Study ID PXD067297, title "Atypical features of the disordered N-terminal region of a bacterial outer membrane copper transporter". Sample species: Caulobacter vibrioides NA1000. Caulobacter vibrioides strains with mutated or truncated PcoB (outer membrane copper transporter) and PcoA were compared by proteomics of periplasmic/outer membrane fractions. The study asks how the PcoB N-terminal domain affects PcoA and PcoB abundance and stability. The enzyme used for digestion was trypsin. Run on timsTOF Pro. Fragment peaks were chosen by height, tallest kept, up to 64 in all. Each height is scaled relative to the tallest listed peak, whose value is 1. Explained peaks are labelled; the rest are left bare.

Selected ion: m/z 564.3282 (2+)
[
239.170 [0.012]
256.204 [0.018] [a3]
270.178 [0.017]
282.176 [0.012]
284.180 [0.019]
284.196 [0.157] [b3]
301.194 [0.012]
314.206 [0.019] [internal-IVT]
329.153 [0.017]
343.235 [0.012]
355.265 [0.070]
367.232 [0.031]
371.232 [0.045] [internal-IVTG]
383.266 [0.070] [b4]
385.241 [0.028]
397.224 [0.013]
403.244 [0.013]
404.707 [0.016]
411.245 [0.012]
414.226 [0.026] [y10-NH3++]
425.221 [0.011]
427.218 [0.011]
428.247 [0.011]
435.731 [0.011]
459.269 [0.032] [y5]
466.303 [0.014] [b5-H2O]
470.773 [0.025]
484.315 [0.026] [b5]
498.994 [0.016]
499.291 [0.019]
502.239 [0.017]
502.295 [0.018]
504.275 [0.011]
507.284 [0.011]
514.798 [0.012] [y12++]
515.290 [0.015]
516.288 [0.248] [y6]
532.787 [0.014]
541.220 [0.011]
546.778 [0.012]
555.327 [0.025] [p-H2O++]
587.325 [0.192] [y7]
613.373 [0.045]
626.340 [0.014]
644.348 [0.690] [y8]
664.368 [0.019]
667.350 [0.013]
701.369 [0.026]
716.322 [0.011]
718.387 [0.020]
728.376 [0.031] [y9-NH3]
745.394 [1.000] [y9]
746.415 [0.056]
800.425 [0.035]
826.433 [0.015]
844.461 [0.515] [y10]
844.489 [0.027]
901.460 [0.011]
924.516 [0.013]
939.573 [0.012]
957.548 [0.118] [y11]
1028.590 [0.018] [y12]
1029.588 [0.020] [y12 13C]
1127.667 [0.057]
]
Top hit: VAIVTGAGGGLGR (99%)
Modified residues: none
Formula: C48H86N16O15
Calculated monoisotopic mass: 1126.6459 Da
Share of listed intensity explained: 79%
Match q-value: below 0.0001
Precursor neutral mass: 1126.642 Da
Order taken from the database: G9-R13